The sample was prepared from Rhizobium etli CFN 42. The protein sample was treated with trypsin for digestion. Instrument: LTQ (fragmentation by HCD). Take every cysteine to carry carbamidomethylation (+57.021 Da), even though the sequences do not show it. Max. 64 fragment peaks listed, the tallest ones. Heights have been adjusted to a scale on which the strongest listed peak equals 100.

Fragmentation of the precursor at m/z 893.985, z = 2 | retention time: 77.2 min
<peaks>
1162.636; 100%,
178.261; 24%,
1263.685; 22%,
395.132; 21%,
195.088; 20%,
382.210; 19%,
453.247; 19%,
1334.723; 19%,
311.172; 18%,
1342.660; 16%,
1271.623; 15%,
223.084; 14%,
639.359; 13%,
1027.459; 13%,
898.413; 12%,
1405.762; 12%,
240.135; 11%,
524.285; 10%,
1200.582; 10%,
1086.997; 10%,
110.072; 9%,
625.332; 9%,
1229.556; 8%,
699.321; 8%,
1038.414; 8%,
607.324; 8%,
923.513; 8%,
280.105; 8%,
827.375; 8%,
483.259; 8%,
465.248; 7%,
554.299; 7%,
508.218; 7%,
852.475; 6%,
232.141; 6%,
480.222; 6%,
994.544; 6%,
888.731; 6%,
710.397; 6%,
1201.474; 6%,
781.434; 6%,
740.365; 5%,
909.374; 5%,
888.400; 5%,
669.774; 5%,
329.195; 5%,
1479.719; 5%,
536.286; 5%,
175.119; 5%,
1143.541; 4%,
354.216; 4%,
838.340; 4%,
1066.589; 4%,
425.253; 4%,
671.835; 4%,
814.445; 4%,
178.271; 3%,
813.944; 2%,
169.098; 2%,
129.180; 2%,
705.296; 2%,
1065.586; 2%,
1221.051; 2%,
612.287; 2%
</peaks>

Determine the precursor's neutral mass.
The calculation (m/z − 1.00728) × 2 returns 1785.955 Da.

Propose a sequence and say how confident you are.
AAPAAAATPAAAAAAPAAAPGR
Estimated probability: 0.99

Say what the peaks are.
169.098: internal AP | 175.119: y1 | 232.141: y2 | 240.135: b3 | 311.172: b4 | 329.195: y3 | 354.216: a5 | 382.210: b5 | 425.253: a6 | 453.247: b6 | 465.248: internal PAAAPG | 483.259: internal PAAAAT | 524.285: b7 | 607.324: b8-H2O | 625.332: b8 | 639.359: y7 | 710.397: y8 | 781.434: y9 | 813.944: y20-H2O^2 | 814.445: y20-H2O^2 isotope | 852.475: y10 | 923.513: y11 | 994.544: y12 | 1065.586: y13 | 1162.636: y14 | 1263.685: y15 | 1334.723: y16 | 1405.762: y17

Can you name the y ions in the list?
y1, y2, y3, y7, y8, y9, y10, y11, y12, y13, y14, y15, y16 and y17.

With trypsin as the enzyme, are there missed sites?
Zero.

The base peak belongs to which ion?
Peak m/z 1162.636 -> y14: the last 14 residues (PAAAAAAPAAAPGR), charge 1+.